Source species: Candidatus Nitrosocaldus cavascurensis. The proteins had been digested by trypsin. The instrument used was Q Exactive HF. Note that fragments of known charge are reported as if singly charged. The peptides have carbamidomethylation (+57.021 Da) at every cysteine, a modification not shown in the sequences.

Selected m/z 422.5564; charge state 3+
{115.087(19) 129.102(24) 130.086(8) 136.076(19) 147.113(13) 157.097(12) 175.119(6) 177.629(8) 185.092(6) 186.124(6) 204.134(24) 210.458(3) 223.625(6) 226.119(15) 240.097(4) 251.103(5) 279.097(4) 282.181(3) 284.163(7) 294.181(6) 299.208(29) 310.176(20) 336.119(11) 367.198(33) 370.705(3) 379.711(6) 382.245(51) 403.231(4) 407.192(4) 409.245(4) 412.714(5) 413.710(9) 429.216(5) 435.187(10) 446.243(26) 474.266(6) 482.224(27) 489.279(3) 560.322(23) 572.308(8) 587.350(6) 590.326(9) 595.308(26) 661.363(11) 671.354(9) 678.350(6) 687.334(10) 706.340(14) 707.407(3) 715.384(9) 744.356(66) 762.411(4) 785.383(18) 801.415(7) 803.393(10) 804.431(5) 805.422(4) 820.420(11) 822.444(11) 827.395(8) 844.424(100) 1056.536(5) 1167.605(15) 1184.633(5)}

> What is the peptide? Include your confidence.
KGIM[Oxidation]PQIDYGK
ID confidence: almost certain
Also possible: none in contention

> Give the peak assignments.
129.102 (y(1)-H2O) | 130.086 (y(1)-NH3) | 136.076 (imm(Y)) | 147.113 (y(1)) | 186.124 (b(2)) | 204.134 (y(2)) | 223.625 (b(4)²⁺) | 282.181 (b(3)-NH3) | 299.208 (b(3)) | 336.119 (internal-DYG) | 367.198 (y(3)) | 382.245 (b(4)-CH4SO) | 429.216 (b(4)-NH3) | 446.243 (b(4)) | 482.224 (y(4)) | 595.308 (y(5)) | 671.354 (b(6)) | 706.340 (y(6)-NH3) | 803.393 (y(7)-NH3) | 820.420 (y(7))

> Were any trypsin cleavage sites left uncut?
Missed sites: 1, after K1.

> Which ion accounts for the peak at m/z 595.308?
The ion y(5) accounts for m/z 595.308: the last 5 residues (IDYGK), charge 1+.

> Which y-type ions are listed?
y1, y2, y3, y4, y5 and y7.